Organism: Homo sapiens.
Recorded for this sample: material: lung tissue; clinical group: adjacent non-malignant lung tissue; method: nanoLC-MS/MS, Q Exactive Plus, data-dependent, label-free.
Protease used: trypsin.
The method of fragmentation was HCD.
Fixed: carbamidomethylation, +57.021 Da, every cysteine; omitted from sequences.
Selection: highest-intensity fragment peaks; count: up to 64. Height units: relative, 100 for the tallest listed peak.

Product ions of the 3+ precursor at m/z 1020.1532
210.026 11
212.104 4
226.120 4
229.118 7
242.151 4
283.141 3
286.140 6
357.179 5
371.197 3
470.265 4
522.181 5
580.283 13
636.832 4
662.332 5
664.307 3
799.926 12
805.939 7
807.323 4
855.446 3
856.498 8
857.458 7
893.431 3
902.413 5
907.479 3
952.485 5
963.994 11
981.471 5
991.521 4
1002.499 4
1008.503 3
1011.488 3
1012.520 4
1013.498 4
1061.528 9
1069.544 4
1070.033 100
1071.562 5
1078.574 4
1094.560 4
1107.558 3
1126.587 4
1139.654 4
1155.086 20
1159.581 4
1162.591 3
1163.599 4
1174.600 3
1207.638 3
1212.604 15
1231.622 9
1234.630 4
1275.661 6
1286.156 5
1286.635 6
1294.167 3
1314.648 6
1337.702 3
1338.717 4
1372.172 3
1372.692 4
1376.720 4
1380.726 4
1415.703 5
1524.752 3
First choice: N[+0.9840]ISDGFDGIPDNVDAALALPAHSYSGRER (0.90)
PTMs: deamidation on N1 | Chemical formula: C131H200N38O47 | Calculated monoisotopic mass: 3057.4428 Da | Source protein: Vitronectin (VTN, P04004) | Residues whose order the peaks leave open: N1-I2, P10-D11, N12-D14, A15-A18, P20-R29
Labelled peaks:
229.118 b2
286.140 int. DGI
357.179 int. VDAA
371.197 int. DAAL
580.283 y10(2+)
636.832 y11(2+)
799.926 y15(2+)
807.323 b8
963.994 y18(2+)
1012.520 y19-H2O(2+)
1061.528 y20-NH3(2+)
1070.033 y20(2+)
1126.587 y21(2+)
1155.086 y22(2+)
1159.581 y10
1212.604 y23(2+)
1286.156 y24(2+)
1314.648 y25(2+)
1372.172 y26(2+)